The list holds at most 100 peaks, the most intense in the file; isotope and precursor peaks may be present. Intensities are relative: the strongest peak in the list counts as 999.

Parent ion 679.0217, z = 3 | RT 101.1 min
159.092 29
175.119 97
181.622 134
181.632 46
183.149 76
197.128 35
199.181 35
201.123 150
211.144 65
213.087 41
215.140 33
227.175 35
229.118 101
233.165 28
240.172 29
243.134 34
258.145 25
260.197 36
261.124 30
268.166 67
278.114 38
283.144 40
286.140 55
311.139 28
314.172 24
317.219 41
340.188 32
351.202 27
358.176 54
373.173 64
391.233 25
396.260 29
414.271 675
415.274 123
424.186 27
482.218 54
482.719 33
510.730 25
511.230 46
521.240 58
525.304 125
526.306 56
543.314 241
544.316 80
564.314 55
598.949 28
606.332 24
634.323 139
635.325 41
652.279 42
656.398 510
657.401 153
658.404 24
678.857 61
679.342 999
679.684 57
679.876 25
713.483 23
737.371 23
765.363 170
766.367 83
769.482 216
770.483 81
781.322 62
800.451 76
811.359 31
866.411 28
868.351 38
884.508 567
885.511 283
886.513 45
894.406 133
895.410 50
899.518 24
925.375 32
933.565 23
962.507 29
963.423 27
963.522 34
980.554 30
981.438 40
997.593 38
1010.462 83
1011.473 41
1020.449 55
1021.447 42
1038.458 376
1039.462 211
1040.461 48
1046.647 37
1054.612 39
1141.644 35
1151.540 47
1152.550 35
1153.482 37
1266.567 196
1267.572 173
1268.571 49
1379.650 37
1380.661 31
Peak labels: y2 +IK = 260.197 | y3 +G = 317.219 | y4 +P = 414.271 | y5 +E = 543.314 | y6 +L = 656.398 | y7 +L = 769.482 | y8 +D = 884.508 | y9 +I = 997.593 | y10 +G = 1054.612 | y11 +S = 1141.644 | b2 +LP = 211.144 | b5 +PYY = 634.323 | b6 +M = 765.363 | b7 +E = 894.406 | b8 +S = 981.438 | b9 +G = 1038.458 | b10 +I = 1151.540 | b11 +D = 1266.567 | b12 +L = 1379.650 | y4-18 = 396.260 | y5-18 = 525.304 | b8-18 = 963.423 | b9-18 = 1020.449 | a2 = 183.149 | a5 = 606.332 | a6 = 737.371 | a7 = 866.411 | a9 = 1010.462 | int LL-28 = 199.181 | int ID-28 = 201.123 | int LE-28 = 215.140 | int LL = 227.175 | int ID = 229.118 | int LE = 243.134 | int SGI = 258.145 | int PY = 261.124 | int PGI = 268.166 | int GID = 286.140 | int LEP = 340.188 | int PPY = 358.176 | int SGID = 373.173 | int PYY = 424.186 | int PPYY = 521.240 | int PPYYM = 652.279 | int PPYYME = 781.322 | y4 isotope = 415.274 | y5-18 isotope = 526.306 | y5 isotope = 544.316 | b5 isotope = 635.325 | y6 isotope = 657.401 | y6 2nd isotope = 658.404 | b6 isotope = 766.367 | y7 isotope = 770.483 | y8 isotope = 885.511 | y8 2nd isotope = 886.513 | b7 isotope = 895.410 | a9 isotope = 1011.473 | b9-18 isotope = 1021.447 | b9 isotope = 1039.462 | b9 2nd isotope = 1040.461 | b10 isotope = 1152.550 | b11 isotope = 1267.572 | b11 2nd isotope = 1268.571 | b12 isotope = 1380.661
Candidates, best first: {"LPPYYMESGIDLLEPGIK": "confident, 98%"}
Chemical formula: C95H147N19O28S
Bond coverage: 13 of 17
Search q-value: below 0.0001

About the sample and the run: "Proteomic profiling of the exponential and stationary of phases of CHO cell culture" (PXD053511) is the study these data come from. Sample from Cricetulus griseus. Experimental condition: strain: CHO-K1GS (non-antibody producing); material: cell pellet; medium: CD FortiCHO with 4 mM L-glutamine; treatment: cycloheximide before harvest; dose: 100 µg/ml for 5 min; time: 96 h (exponential phase). For digestion, trypsin was used. The spectra come from Orbitrap Eclipse, and fragmentation was by HCD.